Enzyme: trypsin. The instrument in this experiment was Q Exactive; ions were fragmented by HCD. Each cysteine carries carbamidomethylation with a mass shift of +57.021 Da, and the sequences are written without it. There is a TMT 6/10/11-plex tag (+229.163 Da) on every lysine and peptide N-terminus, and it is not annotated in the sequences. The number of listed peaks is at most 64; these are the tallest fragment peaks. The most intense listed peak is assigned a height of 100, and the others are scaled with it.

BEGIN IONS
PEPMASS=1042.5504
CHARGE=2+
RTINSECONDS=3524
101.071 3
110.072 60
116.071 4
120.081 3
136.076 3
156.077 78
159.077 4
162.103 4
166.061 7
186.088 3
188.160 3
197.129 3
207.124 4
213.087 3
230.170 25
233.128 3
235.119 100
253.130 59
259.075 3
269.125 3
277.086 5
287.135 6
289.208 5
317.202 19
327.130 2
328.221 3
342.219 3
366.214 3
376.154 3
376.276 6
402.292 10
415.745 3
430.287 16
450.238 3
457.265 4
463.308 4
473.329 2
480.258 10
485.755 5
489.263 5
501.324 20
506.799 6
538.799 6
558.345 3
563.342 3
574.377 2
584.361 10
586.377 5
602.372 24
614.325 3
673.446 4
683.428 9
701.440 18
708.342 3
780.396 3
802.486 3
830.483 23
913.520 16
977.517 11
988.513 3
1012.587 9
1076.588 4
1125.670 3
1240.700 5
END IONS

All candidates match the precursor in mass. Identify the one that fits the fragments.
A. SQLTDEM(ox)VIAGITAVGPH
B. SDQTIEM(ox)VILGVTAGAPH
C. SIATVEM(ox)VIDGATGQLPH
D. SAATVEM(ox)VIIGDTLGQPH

Final answer: C, SIATVEM(ox)VIDGATGQLPH. The number of matched b and y ions is 5 for A, 3 for B, 12 for C and 3 for D.

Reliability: very strong
Fragment matches: 156.077 y1; 253.130 y2; 366.214 y3; 780.396 y8; 317.202 b1; 430.287 b2; 501.324 b3; 602.372 b4; 701.440 b5; 830.483 b6; 977.517 b7; 1076.588 b8; 235.119 y2-H2O; 584.361 b4-H2O; 683.428 b5-H2O; 913.520 b7-CH4SO; 1012.587 b8-CH4SO; 1125.670 b9-CH4SO; 1240.700 b10-CH4SO; 289.208 a1; 402.292 a2; 473.329 a3; 574.377 a4; 673.446 a5; 802.486 a6; 159.077 internal TG; 186.088 internal GQ; 259.075 internal EM(ox)-H2O; 269.125 internal TGQ-H2O; 277.086 internal EM(ox); 287.135 internal TGQ; 376.154 internal VEM(ox); 101.071 Imm-Q; 110.072 Imm-H; 230.170 whole tag